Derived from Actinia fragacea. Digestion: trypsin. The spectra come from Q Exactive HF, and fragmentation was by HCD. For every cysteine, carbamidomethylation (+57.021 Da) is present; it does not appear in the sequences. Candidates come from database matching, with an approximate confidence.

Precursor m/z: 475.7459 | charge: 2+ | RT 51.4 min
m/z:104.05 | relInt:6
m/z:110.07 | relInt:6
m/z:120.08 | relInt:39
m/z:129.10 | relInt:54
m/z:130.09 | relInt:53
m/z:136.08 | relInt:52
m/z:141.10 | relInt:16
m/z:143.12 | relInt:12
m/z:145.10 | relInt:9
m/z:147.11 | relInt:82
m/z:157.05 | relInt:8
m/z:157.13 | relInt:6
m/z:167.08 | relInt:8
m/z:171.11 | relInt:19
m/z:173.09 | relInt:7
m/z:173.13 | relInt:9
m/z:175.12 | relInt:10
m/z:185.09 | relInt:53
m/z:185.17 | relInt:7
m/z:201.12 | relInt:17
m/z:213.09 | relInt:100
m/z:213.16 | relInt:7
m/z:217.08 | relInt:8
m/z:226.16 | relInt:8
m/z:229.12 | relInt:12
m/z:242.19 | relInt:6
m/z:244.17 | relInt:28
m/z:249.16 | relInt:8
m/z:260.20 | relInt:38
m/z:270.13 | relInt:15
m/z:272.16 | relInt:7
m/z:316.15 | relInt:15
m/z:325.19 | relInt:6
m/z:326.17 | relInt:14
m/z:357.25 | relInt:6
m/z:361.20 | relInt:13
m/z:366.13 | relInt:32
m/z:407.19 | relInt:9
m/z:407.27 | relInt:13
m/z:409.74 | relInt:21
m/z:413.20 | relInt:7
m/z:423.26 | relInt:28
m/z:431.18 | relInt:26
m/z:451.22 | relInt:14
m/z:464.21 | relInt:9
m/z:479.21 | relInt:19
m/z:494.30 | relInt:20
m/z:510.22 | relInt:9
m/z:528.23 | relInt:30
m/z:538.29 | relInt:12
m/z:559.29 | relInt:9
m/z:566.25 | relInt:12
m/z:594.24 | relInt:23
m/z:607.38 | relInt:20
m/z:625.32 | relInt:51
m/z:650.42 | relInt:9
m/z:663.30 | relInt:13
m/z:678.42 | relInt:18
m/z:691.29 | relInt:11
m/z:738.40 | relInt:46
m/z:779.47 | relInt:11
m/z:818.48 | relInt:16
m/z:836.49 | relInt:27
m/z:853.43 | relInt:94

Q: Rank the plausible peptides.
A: PDISDYIK
Reliability: near certain

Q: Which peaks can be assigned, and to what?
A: y1-18 (129.10), y1-17 (130.09), Imm-Y (136.08), y1 (147.11), int. IS-28 (173.13), a2 (185.09), int. IS (201.12), b2 (213.09), int. DI (229.12), y2-18 (242.19), y2 (260.20), int. DIS (316.15), b3 (326.17), int. SDY (366.13), b4 (413.20), y3 (423.26), int. DISD (431.18), int. ISDY (479.21), b5-18 (510.22), b5 (528.23), y4 (538.29), y5 (625.32), a6 (663.30), b6 (691.29), y6 (738.40), y7 (853.43)

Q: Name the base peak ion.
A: The identity of the m/z 213.09 peak is b2: the first 2 residues (PD), charge 1+.

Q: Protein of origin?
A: Protein CutA homolog (LOC116297729, A0A6P8I2X6, Actinia tenebrosa), residues 96 to 103.

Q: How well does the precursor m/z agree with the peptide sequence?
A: Theoretical m/z = 475.7451, thus error = +1.7 ppm.

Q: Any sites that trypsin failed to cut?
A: The peptide contains none.